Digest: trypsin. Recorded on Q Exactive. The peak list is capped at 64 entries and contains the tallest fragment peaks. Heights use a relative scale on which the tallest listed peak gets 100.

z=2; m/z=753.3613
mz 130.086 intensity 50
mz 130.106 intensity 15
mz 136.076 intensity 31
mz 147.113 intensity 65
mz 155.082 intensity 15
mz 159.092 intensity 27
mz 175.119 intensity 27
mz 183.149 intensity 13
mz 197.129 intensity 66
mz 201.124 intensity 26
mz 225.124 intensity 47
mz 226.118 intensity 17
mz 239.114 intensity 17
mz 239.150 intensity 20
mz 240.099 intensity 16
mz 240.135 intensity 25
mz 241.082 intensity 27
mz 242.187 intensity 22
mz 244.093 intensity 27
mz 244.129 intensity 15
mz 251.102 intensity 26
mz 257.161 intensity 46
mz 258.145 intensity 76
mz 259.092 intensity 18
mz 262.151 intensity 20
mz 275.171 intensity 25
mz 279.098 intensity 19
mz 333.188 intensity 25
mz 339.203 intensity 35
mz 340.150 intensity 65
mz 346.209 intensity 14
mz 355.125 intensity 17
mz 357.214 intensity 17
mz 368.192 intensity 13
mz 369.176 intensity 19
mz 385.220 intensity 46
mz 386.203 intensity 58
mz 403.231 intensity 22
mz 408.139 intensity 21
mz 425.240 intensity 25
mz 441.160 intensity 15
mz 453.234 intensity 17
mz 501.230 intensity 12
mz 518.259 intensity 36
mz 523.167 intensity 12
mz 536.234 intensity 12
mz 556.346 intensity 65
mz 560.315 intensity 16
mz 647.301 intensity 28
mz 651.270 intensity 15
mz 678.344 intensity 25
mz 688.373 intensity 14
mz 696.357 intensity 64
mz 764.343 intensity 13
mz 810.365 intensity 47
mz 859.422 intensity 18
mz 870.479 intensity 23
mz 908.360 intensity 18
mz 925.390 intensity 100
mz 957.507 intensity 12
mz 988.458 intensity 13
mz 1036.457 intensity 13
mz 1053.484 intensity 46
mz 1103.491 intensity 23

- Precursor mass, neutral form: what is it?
  M = (m/z − 1.00728) × 2 = 1504.708 Da.

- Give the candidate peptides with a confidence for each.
  #1 [Gln->pyro-Glu]-QIDLKDYEDQQK, probability 99%

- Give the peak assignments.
  y_1-NH3 = 130.086; immonium Y = 136.076; y_1 = 147.113; a_2 = 197.129; b_2 = 225.124; internal LK = 242.187; internal DQ = 244.093; internal KD = 244.129; internal DY-CO = 251.102; y_2-H2O = 257.161; y_2-NH3 = 258.145; y_2 = 275.171; internal DY = 279.098; b_3 = 340.150; internal DLK = 357.214; y_3-H2O = 385.220; y_3-NH3 = 386.203; y_3 = 403.231; internal DYE = 408.139; a_4 = 425.240; b_4 = 453.234; y_4-NH3 = 501.230; y_4 = 518.259; internal DYED = 523.167; internal KDYE = 536.234; y_5 = 647.301; b_6-H2O = 678.344; b_6 = 696.357; y_6 = 810.365; b_7 = 859.422; y_7-NH3 = 908.360; y_7 = 925.390; b_8 = 988.458; y_8-NH3 = 1036.457; y_8 = 1053.484; b_9 = 1103.491

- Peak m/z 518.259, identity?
  m/z 518.259: y_4, the last 4 residues (DQQK), charge 1+.

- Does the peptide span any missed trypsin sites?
  The missed-cleavage count is 1, with no cut after K5.

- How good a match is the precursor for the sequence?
  The theoretical m/z is 753.3596, which gives an error of +2.3 ppm.